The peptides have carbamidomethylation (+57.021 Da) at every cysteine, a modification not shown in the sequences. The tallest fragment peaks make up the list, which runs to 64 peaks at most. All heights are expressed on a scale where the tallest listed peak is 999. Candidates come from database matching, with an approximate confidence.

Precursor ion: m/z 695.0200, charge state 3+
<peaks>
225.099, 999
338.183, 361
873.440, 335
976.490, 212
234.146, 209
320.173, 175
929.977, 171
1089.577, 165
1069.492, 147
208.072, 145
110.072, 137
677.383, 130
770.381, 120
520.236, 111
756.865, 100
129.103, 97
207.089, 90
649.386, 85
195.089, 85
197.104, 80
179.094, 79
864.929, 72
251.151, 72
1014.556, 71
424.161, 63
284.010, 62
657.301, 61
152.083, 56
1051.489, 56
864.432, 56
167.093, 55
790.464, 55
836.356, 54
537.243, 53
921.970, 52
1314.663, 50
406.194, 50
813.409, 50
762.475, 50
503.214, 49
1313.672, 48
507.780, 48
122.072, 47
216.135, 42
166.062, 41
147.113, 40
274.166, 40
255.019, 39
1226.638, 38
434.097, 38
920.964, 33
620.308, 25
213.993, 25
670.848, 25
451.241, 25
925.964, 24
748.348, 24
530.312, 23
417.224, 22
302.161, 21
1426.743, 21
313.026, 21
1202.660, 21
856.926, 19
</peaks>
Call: SHLPYRFLPSDLHNGDSK, high
Calculated monoisotopic mass: 2082.0283 Da | Error: +4.7 ppm | Intensity explained: 70% | Bonds covered: 10 of 17 | Protein: Sulfotransferase 4A1 (SULT4A1, Q9BR01) | Taxon: Homo sapiens | Observed mass: 2082.038 Da | Stretches of unproven order: S1-H2, P4-F7, P9-D11, G15-D16
Peak annotations:
imm H	110.072
y1-H2O	129.103
y1	147.113
y4-NH3++	195.089
a2	197.104
b2-H2O	207.089
y2-H2O	216.135
b2	225.099
y2	234.146
int HL	251.151
b3-H2O	320.173
b3	338.183
y4	406.194
b4-H2O	417.224
int HNGD	424.161
b7++	451.241
y5-NH3	503.214
b8++	507.780
y5	520.236
int LPYR	530.312
y6	657.301
int PYRFL	677.383
y7	770.381
y15-H2O++	864.432
y15-NH3++	864.929
y15++	873.440
y16-H2O++	920.964
y16++	929.977
b8	1014.556
y10-H2O	1051.489
y10	1069.492
b11	1313.672
b12	1426.743

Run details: Organism of origin: Homo sapiens. Protein digestion was performed with trypsin. MS/MS fragmentation: HCD.